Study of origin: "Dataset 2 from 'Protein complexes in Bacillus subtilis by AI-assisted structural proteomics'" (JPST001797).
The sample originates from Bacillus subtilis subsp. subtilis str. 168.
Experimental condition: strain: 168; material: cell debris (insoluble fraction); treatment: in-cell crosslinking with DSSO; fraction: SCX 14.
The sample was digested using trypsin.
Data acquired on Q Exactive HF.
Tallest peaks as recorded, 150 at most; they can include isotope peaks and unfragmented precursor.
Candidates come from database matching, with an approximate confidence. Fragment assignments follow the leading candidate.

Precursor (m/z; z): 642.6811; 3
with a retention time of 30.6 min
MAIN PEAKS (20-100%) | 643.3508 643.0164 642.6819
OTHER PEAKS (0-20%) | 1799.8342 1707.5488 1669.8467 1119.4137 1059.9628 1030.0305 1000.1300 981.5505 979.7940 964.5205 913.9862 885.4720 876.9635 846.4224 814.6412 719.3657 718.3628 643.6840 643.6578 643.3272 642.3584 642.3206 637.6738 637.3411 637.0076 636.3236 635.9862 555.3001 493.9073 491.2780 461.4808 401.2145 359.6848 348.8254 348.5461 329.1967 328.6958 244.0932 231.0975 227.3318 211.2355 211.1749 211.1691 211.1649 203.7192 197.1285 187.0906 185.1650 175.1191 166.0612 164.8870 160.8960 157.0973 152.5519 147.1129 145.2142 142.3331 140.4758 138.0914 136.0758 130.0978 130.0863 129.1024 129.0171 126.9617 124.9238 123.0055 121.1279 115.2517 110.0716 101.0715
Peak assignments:
175.1191  y1
401.2145  y3
328.6958  y5^2
981.5505  y8
491.2780  y8^2
885.4720  y16^2
555.3001  b6
718.3628  b7
359.6848  b7^2
846.4224  b8
964.5205  y8-17
876.9635  y16-17^2
637.0076  precursor-17^3
642.6819  precursor^3
101.0715  imm Q
136.0758  imm Y
329.1967  y5^2 13C
637.3411  precursor-17^3 13C
637.6738  precursor-17^3 13C2
643.0164  precursor^3 13C
643.3508  precursor^3 13C2
643.6840  precursor^3 13C3
719.3657  b7 13C
Top candidate: RVGGANYQVPVEVRPER
Match probability: 0.99
Other candidates: none in contention
Calculated mass: 1925.0231 Da
Share of listed intensity explained: 70%
Source protein: Small ribosomal subunit protein uS7 (rpsG, P21469)
Organism: Bacillus subtilis
Residues whose order the peaks leave open: V2-N6, P10-E12, V13-R14, P15-E16